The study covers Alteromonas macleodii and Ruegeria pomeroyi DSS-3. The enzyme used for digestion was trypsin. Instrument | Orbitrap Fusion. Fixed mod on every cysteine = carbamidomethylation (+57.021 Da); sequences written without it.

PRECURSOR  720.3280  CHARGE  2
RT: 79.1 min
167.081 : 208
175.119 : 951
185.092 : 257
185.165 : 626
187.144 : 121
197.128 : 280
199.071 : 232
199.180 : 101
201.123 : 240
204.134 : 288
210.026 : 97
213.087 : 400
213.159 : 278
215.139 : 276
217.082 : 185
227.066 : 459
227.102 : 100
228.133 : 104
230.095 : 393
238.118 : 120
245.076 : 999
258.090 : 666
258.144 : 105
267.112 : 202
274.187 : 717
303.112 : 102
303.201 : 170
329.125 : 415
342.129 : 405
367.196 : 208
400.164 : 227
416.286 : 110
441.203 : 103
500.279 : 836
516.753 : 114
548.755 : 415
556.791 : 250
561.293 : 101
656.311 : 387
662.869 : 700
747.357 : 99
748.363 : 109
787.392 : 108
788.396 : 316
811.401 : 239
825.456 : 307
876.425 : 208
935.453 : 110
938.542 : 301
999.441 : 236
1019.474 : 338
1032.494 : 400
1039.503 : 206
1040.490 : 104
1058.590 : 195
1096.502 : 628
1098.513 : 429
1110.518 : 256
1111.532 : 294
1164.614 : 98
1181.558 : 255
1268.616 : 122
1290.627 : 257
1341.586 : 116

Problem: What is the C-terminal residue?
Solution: It is lysine (K).

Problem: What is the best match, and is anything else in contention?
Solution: EDVPDEVAM[+15.9949]AYGK
Match confidence: very likely, 90%

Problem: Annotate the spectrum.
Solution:
204.134,y2
367.196,y3
656.311,y6
999.441,y9
1096.502,y10
548.755,y10^2
245.076,b2
441.203,b4
935.453,y9-CH4SO
1032.494,y10-CH4SO
516.753,y10-CH4SO^2
227.066,b2-H2O
217.082,a2
342.129,internal PDE

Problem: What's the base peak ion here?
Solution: Identity of m/z 245.076: b2 - the first 2 residues (ED), charge 1+.

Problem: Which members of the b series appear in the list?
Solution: b2 and b4.

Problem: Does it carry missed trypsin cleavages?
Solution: No, none.

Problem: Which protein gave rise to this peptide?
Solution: NADP-dependent malic enzyme (maeB, Q5LWG9, Ruegeria pomeroyi), residues 358 to 370.